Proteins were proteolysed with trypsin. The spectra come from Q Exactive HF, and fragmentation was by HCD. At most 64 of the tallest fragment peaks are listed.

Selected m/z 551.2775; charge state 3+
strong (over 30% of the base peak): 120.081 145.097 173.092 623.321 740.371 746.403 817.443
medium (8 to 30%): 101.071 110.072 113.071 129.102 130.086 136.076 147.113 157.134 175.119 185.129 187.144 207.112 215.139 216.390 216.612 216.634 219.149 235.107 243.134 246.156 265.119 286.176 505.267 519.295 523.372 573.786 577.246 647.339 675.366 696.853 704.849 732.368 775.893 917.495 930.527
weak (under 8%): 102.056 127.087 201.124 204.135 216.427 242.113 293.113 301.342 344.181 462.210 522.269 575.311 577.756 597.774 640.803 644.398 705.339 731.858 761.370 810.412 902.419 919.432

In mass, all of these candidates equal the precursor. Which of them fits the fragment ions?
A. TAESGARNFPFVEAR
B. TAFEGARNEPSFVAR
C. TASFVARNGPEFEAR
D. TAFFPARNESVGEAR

TASFVARNGPEFEAR, candidate C. For the b and y ions, the match counts are 5 for A, 5 for B, 10 for C and 6 for D.

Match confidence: almost certain
Peak annotations: {"102.056": "imm(E)", "120.081": "imm(F)", "145.097": "a2", "173.092": "b2", "175.119": "y1", "207.112": "int(SF-CO)", "235.107": "int(SF)", "242.113": "b3-H2O", "246.156": "y2", "522.269": "y4", "573.786": "y10^2", "623.321": "y11^2", "696.853": "y12^2", "731.858": "y13-NH3^2", "740.371": "y13^2", "775.893": "y14^2", "919.432": "y8"}
Probably mixed in: TALAAGLSAAEK, charge 2, m/z 551.81; its peaks: y1 147.113, b3 286.176, y7 675.366, y8 746.403, y9 817.443, y10 930.527